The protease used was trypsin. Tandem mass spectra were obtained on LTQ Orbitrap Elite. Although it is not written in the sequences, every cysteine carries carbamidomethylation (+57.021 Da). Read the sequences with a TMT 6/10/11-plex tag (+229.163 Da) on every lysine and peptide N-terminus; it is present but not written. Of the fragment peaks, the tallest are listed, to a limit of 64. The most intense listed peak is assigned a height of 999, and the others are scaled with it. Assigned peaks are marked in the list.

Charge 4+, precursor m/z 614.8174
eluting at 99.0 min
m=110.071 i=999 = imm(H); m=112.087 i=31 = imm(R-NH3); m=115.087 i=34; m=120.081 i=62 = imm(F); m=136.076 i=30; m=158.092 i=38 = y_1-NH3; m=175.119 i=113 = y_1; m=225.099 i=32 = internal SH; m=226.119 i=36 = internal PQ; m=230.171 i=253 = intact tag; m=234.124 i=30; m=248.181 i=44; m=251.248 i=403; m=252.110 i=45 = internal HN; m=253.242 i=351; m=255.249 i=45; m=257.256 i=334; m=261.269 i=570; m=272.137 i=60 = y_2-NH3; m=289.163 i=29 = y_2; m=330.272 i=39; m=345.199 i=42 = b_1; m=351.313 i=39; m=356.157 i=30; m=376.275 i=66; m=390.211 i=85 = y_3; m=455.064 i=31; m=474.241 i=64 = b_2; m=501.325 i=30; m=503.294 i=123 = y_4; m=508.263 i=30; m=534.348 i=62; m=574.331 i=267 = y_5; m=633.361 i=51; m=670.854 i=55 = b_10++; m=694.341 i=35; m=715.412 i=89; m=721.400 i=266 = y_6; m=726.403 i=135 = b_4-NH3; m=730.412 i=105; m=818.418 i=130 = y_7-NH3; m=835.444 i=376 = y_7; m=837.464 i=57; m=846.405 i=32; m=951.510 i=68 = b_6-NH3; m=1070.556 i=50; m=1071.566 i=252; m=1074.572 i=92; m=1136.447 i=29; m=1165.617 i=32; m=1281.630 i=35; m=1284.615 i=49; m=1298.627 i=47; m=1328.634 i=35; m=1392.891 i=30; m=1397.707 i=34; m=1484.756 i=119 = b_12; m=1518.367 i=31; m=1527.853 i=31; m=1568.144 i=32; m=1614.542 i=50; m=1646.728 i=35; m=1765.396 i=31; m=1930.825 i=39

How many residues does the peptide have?
Length: 20 residues.

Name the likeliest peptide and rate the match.
DELRPQLGSDGSHNFALTNR
Assignment confidence: 99%
Lower-ranked matches: -